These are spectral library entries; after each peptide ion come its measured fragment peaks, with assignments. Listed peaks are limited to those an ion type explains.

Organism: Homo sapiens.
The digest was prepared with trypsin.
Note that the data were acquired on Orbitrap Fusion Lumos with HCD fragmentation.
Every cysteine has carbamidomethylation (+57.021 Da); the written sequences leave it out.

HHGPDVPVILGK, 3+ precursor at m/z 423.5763
129.1026 = 733 (y1-18)
130.0867 = 212 (y1-17)
147.1132 = 298 (y1)
186.1243 = 171 (y2-18)
204.1348 = 725 (y2)
270.1094 = 151 (internal GPD)
272.6174 = 984 (b5(2+))
275.1257 = 999 (b2)
310.2130 = 671 (internal PVI)
313.7158 = 295 (y6(2+))
314.1374 = 265 (b3-18)
317.2189 = 862 (y3)
332.1472 = 400 (b3)
407.1685 = 495 (internal HGPD)
430.3033 = 693 (y4)
526.2167 = 146 (b5-18)
529.3726 = 372 (y5)
544.2278 = 835 (b5)
615.3017 = 224 (a6)
625.2848 = 144 (b6-18)
626.4251 = 606 (y6)
643.2965 = 424 (b6)
Posterior probability: 99%

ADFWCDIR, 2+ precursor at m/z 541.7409
133.0434 = 18 (C(cam) immonium)
158.0929 = 18 (y1-17)
159.0770 = 27 (a2)
159.0920 = 479 (W immonium)
169.0612 = 83 (b2-18)
175.1193 = 268 (y1)
187.0714 = 108 (b2)
288.2032 = 18 (y2)
306.1613 = 60 (internal FW-28)
316.1302 = 27 (b3-18)
334.1382 = 15 (b3)
334.1583 = 50 (internal FW)
347.1182 = 27 (internal WC)
366.6609 = 84 (y5-17(2+))
375.1744 = 44 (y5(2+))
386.2048 = 18 (y3-17)
389.1499 = 15 (internal CDI)
403.2307 = 289 (y3)
502.2098 = 137 (b4-18)
545.2513 = 20 (y4-18)
546.2360 = 60 (y4-17)
563.2620 = 999 (y4)
732.3155 = 27 (y5-17)
749.3419 = 613 (y5)
896.4109 = 78 (y6)
Posterior probability: 99%

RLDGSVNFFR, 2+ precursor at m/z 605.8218
120.0812 = 324 (F immonium)
157.1088 = 91 (y1-18)
158.0929 = 139 (y1-17)
175.1194 = 594 (y1)
242.1986 = 93 (a2)
270.1933 = 128 (b2)
305.1631 = 112 (y2-17)
368.1932 = 129 (b3-17)
385.2201 = 760 (b3)
529.2761 = 73 (b5)
596.8160 = 85 (precursor-18(2+))
597.3091 = 822 (precursor-17(2+))
628.3449 = 113 (b6)
725.3611 = 93 (b7-17)
742.3882 = 316 (b7)
826.4236 = 999 (y7)
861.4606 = 162 (a8)
889.4575 = 162 (b8)
941.4498 = 307 (y8)
1008.5299 = 164 (a9)
1036.5317 = 87 (b9)
1054.5330 = 174 (y9)
Posterior probability: 99%